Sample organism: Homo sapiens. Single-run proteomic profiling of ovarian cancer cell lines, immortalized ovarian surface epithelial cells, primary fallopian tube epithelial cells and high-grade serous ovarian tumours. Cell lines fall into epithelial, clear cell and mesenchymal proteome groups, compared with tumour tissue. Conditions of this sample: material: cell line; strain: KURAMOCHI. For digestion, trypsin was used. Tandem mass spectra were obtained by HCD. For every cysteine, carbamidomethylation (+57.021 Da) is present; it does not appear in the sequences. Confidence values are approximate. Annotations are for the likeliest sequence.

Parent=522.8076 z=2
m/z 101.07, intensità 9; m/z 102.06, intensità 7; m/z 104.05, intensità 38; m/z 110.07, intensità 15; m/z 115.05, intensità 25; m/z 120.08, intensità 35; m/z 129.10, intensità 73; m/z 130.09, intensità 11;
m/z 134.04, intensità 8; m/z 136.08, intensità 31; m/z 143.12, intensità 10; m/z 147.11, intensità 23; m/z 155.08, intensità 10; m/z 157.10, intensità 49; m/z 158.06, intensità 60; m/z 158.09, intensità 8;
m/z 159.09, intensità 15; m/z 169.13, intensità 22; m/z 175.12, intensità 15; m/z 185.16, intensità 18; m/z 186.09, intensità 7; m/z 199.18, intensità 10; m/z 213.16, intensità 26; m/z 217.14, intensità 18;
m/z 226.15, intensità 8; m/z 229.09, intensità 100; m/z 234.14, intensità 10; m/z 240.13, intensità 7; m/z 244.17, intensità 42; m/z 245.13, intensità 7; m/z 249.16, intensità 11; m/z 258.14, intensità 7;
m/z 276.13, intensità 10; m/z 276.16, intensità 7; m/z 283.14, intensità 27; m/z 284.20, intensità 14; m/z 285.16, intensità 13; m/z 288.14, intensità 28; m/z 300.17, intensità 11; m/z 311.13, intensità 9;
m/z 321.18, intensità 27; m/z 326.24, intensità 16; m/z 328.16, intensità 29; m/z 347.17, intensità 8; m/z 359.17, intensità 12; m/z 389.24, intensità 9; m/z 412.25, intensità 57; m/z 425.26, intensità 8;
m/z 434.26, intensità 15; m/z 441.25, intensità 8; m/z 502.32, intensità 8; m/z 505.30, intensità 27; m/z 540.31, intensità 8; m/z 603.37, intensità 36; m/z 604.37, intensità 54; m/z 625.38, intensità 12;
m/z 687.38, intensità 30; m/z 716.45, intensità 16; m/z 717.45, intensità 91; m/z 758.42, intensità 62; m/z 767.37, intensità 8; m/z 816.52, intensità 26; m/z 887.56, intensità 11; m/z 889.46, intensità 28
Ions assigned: y1-H2O at 129.10, y1-NH3 at 130.09, y1 at 147.11, b1 at 158.06, b2 at 229.09, y2 at 234.14, internal-AVI at 284.20, a3 at 300.17, b3-NH3 at 311.13, y3 at 321.18, b3 at 328.16, y4 at 434.26, b4 at 441.25, y5 at 505.30, b5 at 540.31, y6 at 604.37, y7 at 717.45, y8 at 816.52, y9 at 887.56
Ranked matches:
  (carb)-NAVIVALSSK, very strong, 99%
Formula: C45H81N13O15
Monoisotopic mass: 1043.5975 Da
Precursor mass error: +3.0 ppm
Matched intensity: 42%
Backbone bonds with an ion: 9 of 9
Organism: Homo sapiens
Neutral mass: 1043.601 Da
Order not fixed by the main ion series: none